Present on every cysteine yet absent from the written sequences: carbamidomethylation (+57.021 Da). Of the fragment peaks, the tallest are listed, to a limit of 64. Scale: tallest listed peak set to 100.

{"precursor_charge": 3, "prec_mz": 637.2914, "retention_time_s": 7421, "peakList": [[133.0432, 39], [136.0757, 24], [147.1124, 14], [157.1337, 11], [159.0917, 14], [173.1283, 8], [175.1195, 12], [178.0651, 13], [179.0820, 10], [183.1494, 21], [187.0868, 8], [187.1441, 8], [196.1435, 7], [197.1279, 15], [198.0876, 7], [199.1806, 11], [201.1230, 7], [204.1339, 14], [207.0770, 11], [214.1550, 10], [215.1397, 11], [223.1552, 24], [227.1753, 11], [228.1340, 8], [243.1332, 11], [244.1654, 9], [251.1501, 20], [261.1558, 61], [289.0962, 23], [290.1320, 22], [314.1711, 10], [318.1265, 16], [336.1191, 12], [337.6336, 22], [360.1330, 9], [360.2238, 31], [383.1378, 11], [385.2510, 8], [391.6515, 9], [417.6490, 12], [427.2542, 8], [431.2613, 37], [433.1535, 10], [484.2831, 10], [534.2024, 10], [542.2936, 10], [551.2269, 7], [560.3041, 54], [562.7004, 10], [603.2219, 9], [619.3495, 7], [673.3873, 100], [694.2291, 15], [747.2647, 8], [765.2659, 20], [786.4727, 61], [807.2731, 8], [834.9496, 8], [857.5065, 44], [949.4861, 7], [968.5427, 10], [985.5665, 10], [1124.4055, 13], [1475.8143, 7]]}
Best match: MWDTCACQAILEAVGGK (prob. 99%)
Mods: only the fixed ones; Elemental formula: C80H128N22O26S3; Theoretical neutral mass: 1908.8532 Da; Intensity explained: 67%; Cleavages seen: 15 of 16; Protein match: 3'(2'),5'-bisphosphate nucleotidase 1 (NEMVEDRAFT_v1g210710, A7SDS6); Precursor neutral mass: 1908.852 Da; Residues the ladder does not order: M1-W2
Fragment assignments: [(133.0432, "immonium C(cam)"), (147.1124, "y1"), (159.0917, "immonium W"), (199.1806, "int. IL-28"), (204.1339, "y2"), (215.1397, "int. LE-28"), (227.1753, "int. IL"), (228.1340, "int. AVG"), (243.1332, "int. LE"), (261.1558, "y3"), (289.0962, "int. CQ"), (290.1320, "a2"), (314.1711, "int. LEA"), (318.1265, "b2"), (360.1330, "int. ACQ"), (360.2238, "y4"), (427.2542, "int. AILE"), (431.2613, "y5"), (433.1535, "b3"), (484.2831, "y10-18^2+"), (534.2024, "b4"), (542.2936, "y6-18"), (560.3041, "y6"), (673.3873, "y7"), (694.2291, "b5"), (747.2647, "b6-18"), (765.2659, "b6"), (786.4727, "y8"), (857.5065, "y9"), (968.5427, "y10-17"), (985.5665, "y10"), (1124.4055, "b9")]

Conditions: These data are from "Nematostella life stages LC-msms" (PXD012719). Sample organism: Nematostella vectensis. Protease: trypsin. These are HCD spectra acquired on Q Exactive.